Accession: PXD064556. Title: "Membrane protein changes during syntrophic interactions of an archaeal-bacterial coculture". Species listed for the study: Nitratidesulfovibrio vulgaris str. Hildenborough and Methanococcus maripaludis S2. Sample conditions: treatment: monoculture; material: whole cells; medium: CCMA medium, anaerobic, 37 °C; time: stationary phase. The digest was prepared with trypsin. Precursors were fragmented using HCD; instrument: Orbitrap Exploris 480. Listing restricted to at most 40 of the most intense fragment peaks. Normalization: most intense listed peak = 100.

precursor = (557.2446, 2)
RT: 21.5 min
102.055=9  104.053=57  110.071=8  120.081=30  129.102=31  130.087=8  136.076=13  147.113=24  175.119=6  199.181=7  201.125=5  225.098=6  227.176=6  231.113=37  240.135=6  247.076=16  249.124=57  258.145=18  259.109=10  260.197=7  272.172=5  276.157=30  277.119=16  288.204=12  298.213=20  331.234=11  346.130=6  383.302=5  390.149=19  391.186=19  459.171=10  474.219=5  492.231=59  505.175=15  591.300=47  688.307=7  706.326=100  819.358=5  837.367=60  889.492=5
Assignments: 147.113 is y1+, 276.157 is y2+, 391.186 is y3+, 492.231 is y4+, 591.300 is y5+, 706.326 is y6+, 837.367 is y7+, 277.119 is b2+, 129.102 is y1-H2O+, 130.087 is y1-NH3+, 258.145 is y2-H2O+, 474.219 is y4-H2O+, 819.358 is y7-H2O+, 259.109 is b2-H2O+, 390.149 is b3-H2O+, 505.175 is b4-H2O+, 102.055 is a1+, 249.124 is a2+, 201.125 is int(VT), 247.076 is int(MD), 104.053 is Imm-M, 120.081 is Imm-F
Assignment: EFMDVTDEK
Chance of being right: 0.99
PTMs: none | Chemical formula: C47H72N10O19S | Monoisotopic mass: 1112.4696 Da | Share of listed intensity explained: 78% | Bonds covered: 7 of 8 | From protein: Glutamyl-tRNA(Gln) amidotransferase subunit A (gatA, Q6LX43) | Organism: Methanococcus maripaludis | Measured neutral mass: 1112.475 Da | Stretches of unproven order: E1-F2